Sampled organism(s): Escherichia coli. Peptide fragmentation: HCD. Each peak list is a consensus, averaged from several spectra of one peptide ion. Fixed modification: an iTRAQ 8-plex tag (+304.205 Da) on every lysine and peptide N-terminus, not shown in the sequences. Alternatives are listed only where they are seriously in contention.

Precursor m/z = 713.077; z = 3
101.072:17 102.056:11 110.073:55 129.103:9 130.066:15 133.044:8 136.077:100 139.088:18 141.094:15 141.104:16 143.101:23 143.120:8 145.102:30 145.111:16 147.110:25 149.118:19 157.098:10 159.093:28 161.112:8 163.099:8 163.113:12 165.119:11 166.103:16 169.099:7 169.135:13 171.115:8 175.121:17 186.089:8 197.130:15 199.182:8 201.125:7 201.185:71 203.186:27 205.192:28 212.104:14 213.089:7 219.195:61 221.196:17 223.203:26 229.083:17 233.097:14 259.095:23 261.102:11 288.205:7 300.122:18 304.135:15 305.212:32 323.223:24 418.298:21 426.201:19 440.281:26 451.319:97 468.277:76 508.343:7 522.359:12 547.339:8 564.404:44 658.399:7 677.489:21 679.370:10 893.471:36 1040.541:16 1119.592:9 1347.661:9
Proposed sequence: YPNVDFYSGIILK
Confidence: 0.99
Modifications: only the fixed ones | Formula: C88[13C]14H157N21[15N]2O26 | Monoisotopic mass: 2136.2081 Da | Share of listed intensity explained: 35% | Bonds covered: 8 of 12 | Protein: Citrate synthase (gltA, P0ABH7) | Residues: 359-371 | Residues whose order the peaks leave open: P2-N3, V4-D5, Y7-G9
Annotated peaks:
101.072 17 unassigned
102.056 11 unassigned
110.073 55 unassigned
129.103 9 unassigned
130.066 15 unassigned
133.044 8 unassigned
136.077 100 Y immonium
139.088 18 unassigned
141.094 15 unassigned
141.104 16 unassigned
143.101 23 unassigned
143.120 8 unassigned
145.102 30 unassigned
145.111 16 unassigned
147.110 25 unassigned
149.118 19 unassigned
157.098 10 unassigned
159.093 28 unassigned
161.112 8 unassigned
163.099 8 unassigned
163.113 12 unassigned
165.119 11 unassigned
166.103 16 unassigned
169.099 7 unassigned
169.135 13 unassigned
171.115 8 unassigned
175.121 17 unassigned
186.089 8 unassigned
197.130 15 unassigned
199.182 8 unassigned
201.125 7 unassigned
201.185 71 unassigned
203.186 27 unassigned
205.192 28 unassigned
212.104 14 unassigned
213.089 7 unassigned
219.195 61 unassigned
221.196 17 unassigned
223.203 26 unassigned
229.083 17 unassigned
233.097 14 unassigned
259.095 23 unassigned
261.102 11 unassigned
288.205 7 unassigned
300.122 18 unassigned
304.135 15 unassigned
305.212 32 tag ion
323.223 24 unassigned
418.298 21 unassigned
426.201 19 internal-PNVD
440.281 26 a1
451.319 97 y1
468.277 76 b1
508.343 7 unassigned
522.359 12 unassigned
547.339 8 unassigned
564.404 44 y2
658.399 7 unassigned
677.489 21 y3
679.370 10 b3
893.471 36 b5
1040.541 16 b6
1119.592 9 unassigned
1347.661 9 b9